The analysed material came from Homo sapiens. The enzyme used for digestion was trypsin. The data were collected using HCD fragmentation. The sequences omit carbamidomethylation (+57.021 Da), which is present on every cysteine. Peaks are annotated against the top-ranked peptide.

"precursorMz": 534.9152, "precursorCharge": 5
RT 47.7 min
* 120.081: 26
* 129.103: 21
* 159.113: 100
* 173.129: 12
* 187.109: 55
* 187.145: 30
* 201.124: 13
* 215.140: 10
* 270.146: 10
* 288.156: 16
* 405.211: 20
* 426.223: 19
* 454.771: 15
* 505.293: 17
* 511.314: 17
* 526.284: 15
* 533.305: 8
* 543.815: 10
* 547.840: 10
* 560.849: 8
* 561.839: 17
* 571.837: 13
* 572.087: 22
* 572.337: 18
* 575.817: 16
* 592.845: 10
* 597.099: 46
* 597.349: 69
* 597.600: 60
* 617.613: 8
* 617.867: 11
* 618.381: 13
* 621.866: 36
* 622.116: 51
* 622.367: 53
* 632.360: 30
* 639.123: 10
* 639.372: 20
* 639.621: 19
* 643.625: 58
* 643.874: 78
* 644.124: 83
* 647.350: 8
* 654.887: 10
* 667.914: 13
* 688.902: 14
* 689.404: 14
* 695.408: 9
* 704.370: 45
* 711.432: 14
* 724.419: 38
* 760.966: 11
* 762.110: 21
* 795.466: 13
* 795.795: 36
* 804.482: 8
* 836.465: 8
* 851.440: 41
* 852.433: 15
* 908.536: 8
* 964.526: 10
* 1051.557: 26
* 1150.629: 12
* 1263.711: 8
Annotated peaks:
imm(F)	120.081
y1-H2O	129.103
a2	159.113
b2	187.109
SVT-H2O internal	270.146
SVT internal	288.156
y4	405.211
y8²⁺	426.223
y14³⁺	505.293
y10²⁺	526.284
y5	533.305
y11²⁺	575.817
y12²⁺	632.360
b13-NH3²⁺	639.372
y6	647.350
y13²⁺	688.902
y13²⁺ M+1	689.404
y20³⁺	695.408
y7	704.370
y21³⁺	724.419
b15²⁺	760.966
y22³⁺	762.110
y23³⁺	795.795
y16²⁺	836.465
y8	851.440
y9	964.526
y10	1051.557
y11	1150.629
y12	1263.711
Best hit: VSVTLSGKKVTGHILVSLFGNKGNSK (99%)
Mods: none
Molecular formula: C119H204N34O35
Calculated mass: 2669.5228 Da
Share of listed intensity explained: 43%
Protein match: Pancreatic triacylglycerol lipase (PNLIP, P16233)
Position in protein: 359-384
Protein's organism: Homo sapiens